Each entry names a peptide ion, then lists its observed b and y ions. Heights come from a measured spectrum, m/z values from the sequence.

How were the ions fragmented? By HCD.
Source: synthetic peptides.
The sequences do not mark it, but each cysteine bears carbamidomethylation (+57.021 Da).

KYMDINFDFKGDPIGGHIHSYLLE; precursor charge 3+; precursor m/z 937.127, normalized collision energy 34
148.060 59 y1+
261.145 100 y2+
292.166 45 b2+
374.229 8 y3+
423.206 38 b3+
537.292 5 y4+
624.324 14 y5+
651.317 45 b5+
668.356 15 y12++
680.324 15 b11++
737.837 81 b12++
754.381 6 y14++
761.383 43 y6+
765.360 21 b6+
786.364 8 b13++
818.428 13 y15++
842.906 9 b14++
874.467 10 y7+
891.962 6 y16++
912.428 17 b7+
968.457 22 b17++
1011.526 22 y8+
1024.999 16 b18++
1027.455 59 b8+
1068.547 8 y9+
1080.031 10 y19++
1093.528 11 b19++
1125.569 24 y10+
1136.573 8 y20++
1137.044 11 b20++
1174.524 19 b9+
1218.576 6 b21++
1259.607 7 y22++
1302.619 7 b10+
1335.706 29 y12+
1507.754 5 y14+

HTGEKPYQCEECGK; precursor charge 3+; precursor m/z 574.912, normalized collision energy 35
147.113 23 y1+
204.134 38 y2+
239.114 76 b2+
325.666 9 b6++
364.165 54 y3+
407.198 13 b7++
425.178 18 b4+
493.208 23 y4+
553.273 24 b5+
585.731 28 y9++
615.764 7 b10++
622.250 21 y5+
649.779 24 y10++
680.285 16 b11++
742.811 47 y12++
782.281 72 y6+
788.811 12 b13++
793.335 100 y13++
813.389 8 b7+
910.339 36 y7+
1073.403 21 y8+
1170.455 95 y9+

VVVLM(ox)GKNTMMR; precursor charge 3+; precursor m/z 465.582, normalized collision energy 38
175.119 100 y1+
199.144 44 b2+
306.159 7 y2+
390.696 6 y6++
419.207 10 y7++
437.200 11 y3+
492.725 24 y8++
538.248 20 y4+
549.267 14 y9++
648.335 4 y11++
652.291 53 y5+
780.385 9 y6+
837.407 72 y7+
984.442 8 y8+

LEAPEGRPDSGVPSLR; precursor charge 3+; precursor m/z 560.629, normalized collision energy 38
175.119 36 y1+
236.648 11 y4++
243.134 81 b2+
288.203 4 y2+
314.171 5 b3+
375.235 6 y3+
464.248 3 y9++
472.288 25 y4+
570.810 42 y11++
628.378 5 y6+
635.331 29 y12++
683.857 100 y13++
715.410 27 y7+
719.376 92 y14++
783.897 20 y15++
927.489 20 y9+

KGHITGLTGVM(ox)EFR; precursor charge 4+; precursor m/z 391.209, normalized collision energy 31
175.119 37 y1+
186.124 3 b2+
269.161 3 b5++
297.672 12 b6++
299.636 9 y4++
322.187 100 y2+
322.191 100 b10+++
323.183 38 b3+
349.171 3 y5++
354.214 16 b7++
371.202 2 b11+++
404.737 13 b8++
433.248 48 b9++
436.267 12 b4+
451.230 96 y3+
463.239 3 b13+++
537.314 6 b5+
594.336 22 b6+
598.265 82 y4+
707.420 13 b7+
717.364 2 y13++
865.489 42 b9+

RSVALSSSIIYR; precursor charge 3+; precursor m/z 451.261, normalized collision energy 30
175.119 15 y1+
226.137 1 y3++
264.169 3 b5++
282.679 1 y4++
307.685 8 b6++
338.182 24 y2+
343.209 7 b3+
414.246 60 b4+
451.259 100 b9++
451.266 100 y3+
527.330 38 b5+
564.350 24 y4+
614.362 14 b6+
651.382 29 y5+
701.394 6 b7+
738.414 19 y6+
788.426 16 b8+
825.446 14 y7+
901.510 4 b9+

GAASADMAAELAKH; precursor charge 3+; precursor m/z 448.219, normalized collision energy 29
129.066 44 b2+
156.077 100 y1+
200.103 11 b3+
284.172 9 y2+
287.135 2 b4+
334.690 3 y6++
355.209 11 y3+
370.208 6 y7++
435.729 15 y8++
468.293 11 y4+
493.242 23 y9++
528.761 25 y10++
572.277 41 y11++
597.336 13 y5+
607.795 24 y12++
668.373 27 y6+
739.410 25 y7+
870.450 9 y8+
985.477 10 y9+
1056.514 3 y10+

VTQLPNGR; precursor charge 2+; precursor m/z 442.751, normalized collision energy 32
175.119 3 y1+
201.123 8 b2+
222.122 8 y4++
232.140 2 y2+
278.664 1 y5++
329.182 4 b3+
342.693 1 y6++
346.183 2 y3+
393.217 1 y7++
442.266 1 b4+
443.236 100 y4+
556.320 32 y5+
684.379 28 y6+
785.426 9 y7+

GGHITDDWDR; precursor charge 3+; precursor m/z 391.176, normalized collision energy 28
175.119 57 y1+
238.616 10 y3++
252.109 47 b3+
290.146 100 y2+
365.193 24 b4+
466.241 22 b5+
476.225 89 y3+
581.268 15 b6+
591.252 36 y4+
696.295 26 b7+